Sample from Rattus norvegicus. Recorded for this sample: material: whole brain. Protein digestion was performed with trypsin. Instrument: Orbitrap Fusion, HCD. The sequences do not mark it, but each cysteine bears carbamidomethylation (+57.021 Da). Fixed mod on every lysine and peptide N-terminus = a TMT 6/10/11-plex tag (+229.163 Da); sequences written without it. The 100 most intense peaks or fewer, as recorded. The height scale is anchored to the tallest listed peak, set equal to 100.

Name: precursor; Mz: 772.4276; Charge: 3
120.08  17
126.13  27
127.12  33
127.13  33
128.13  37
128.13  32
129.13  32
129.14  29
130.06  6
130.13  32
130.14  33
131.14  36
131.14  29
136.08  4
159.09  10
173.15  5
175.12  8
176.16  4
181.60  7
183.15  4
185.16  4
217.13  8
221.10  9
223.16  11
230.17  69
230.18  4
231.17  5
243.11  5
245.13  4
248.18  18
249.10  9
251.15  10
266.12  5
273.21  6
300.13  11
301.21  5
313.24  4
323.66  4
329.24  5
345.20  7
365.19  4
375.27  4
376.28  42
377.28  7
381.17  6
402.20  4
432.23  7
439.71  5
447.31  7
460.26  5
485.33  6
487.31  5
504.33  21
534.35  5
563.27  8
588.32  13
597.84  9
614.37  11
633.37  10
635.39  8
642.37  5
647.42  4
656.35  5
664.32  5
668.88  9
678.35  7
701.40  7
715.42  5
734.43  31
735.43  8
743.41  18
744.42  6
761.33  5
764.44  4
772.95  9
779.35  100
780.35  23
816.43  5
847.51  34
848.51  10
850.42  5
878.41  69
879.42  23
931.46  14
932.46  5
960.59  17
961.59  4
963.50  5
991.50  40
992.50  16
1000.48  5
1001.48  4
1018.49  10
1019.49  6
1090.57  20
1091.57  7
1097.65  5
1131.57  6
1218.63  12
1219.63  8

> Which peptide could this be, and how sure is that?
DSMTDVIVQHLITEQK
P(correct): 99%

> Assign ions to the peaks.
779.35 [b5], 878.41 [b6], 230.17 [intact tag], 376.28 [y1], 991.50 [b7], 128.13 [reporter ion], 131.14 [reporter ion], 847.51 [y5], 130.14 [reporter ion], 127.13 [reporter ion], 127.12 [reporter ion], 130.13 [reporter ion], 128.13 [reporter ion], 129.13 [reporter ion], 734.43 [y4], 129.14 [reporter ion], 131.14 [reporter ion], 126.13 [reporter ion], 879.42 [b6 isotope], 780.35 [b5 isotope], 504.33 [y2], 1090.57 [b8], 960.59 [y6], 992.50 [b7 isotope], 1218.63 [b9], 223.16 [int. HL-CO], 251.15 [int. HL], 633.37 [y3], 848.51 [y5 isotope], 563.27 [b3], 1219.63 [b9 isotope], 735.43 [y4 isotope], 1091.57 [b8 isotope], 678.35 [b10^2+], 345.20 [b1], 377.28 [y1 isotope], 432.23 [b2], 1097.65 [y7], 850.42 [a6], 963.50 [a7], 266.12 [int. QH], 231.17 [intact tag isotope], 761.33 [b5-H2O], 664.32 [b4], 487.31 [y2-NH3], 961.59 [y6 isotope], 365.19 [int. VQH]

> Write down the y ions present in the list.
y1, y2, y3, y4, y5, y6 and y7.